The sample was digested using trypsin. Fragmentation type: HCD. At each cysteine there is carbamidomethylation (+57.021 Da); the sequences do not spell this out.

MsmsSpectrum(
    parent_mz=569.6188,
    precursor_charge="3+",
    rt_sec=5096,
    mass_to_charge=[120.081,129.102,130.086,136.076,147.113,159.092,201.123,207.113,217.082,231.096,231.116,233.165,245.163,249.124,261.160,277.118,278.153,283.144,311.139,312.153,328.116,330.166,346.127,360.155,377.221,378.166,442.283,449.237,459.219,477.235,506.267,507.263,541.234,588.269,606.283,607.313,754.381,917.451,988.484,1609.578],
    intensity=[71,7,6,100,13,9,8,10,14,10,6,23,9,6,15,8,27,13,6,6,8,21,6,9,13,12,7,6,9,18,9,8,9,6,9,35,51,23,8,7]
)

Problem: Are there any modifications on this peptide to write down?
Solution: No reportable modification.

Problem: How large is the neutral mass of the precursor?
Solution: Computed: 1705.835 Da. Method: (m/z − 1.00728) × 3.

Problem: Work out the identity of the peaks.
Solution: 120.081 Imm-F, 129.102 y1-H2O, 130.086 y1-NH3, 136.076 Imm-Y, 147.113 y1, 217.082 int. ES, 231.096 int. TE, 231.116 int. VM, 233.165 a2, 249.124 int. FT, 261.160 b2, 277.118 int. FE, 278.153 y2, 283.144 int. YF-CO, 311.139 int. YF, 312.153 int. SEL-H2O, 328.116 int. ESE-H2O, 330.166 int. SEL, 346.127 int. ESE, 360.155 int. FTE-H2O, 377.221 y3, 378.166 int. FTE, 449.237 a4, 459.219 y7 2+, 477.235 b4, 506.267 y4, 588.269 b5-H2O, 606.283 b5, 607.313 y5, 754.381 y6, 917.451 y7, 988.484 y8

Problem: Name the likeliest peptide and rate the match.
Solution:
- LFESELAYFTEVMK, probability 99%

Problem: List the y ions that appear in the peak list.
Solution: y1, y2, y3, y4, y5, y6, y7 and y8.

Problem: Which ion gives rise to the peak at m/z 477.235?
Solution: Ion: b4. m/z: 477.235. Corresponds to the first 4 residues (LFES), charge 1+.